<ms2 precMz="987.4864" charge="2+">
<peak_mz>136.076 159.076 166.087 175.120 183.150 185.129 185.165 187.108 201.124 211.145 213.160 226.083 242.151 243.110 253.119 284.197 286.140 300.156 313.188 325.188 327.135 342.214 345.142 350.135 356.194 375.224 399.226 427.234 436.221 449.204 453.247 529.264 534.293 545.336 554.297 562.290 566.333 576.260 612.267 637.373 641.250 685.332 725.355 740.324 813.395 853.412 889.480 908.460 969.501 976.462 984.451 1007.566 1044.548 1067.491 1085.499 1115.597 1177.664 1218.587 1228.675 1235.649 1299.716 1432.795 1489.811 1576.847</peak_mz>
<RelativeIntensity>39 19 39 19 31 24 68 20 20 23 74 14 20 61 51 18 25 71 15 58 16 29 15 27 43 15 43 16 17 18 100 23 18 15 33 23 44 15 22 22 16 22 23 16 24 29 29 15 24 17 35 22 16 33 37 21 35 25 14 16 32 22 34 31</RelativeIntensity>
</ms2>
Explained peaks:
  136.076 imm. Y
  166.087 y1
  185.165 a2
  213.160 b2
  253.119 y2
  284.197 b3
  286.140 int. VAD
  313.188 int. QLA
  325.188 int. PIN
  350.135 int. ADY
  356.194 int. INQ
  399.226 b4
  427.234 int. NQLA
  449.204 int. VADY
  453.247 int. PINQ
  534.293 a5
  562.290 b5
  566.333 int. PINQL
  637.373 int. PINQLA
  725.355 b6
  853.412 b8
  889.480 y8
  984.451 b9
  1067.491 b10-H2O
  1085.499 b10
Peptide: IVADYYGAMTPINQLASF
Probability: 99%
Mods: none
Molecular formula: C91H136N20O27S
Mass error: -1.1 ppm
Bond coverage: 10 of 17
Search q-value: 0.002
Protein match: Ribosome-recycling factor (frr, A0ABY3YX93)
Species: Streptomyces rimosus
Specificity: one end was not made by the enzyme
Stretches of unproven order: I1-V2, G7-A8, P11-A16

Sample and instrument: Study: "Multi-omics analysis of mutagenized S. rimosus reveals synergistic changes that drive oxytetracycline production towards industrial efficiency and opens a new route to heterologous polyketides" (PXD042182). The specimen is from Streptomyces rimosus subsp. rimosus. Experimental condition: material: cells. Protease: trypsin. Spectra from Q Exactive HF. Where isotope peaks gave a fragment's charge, it was converted to its singly charged m/z.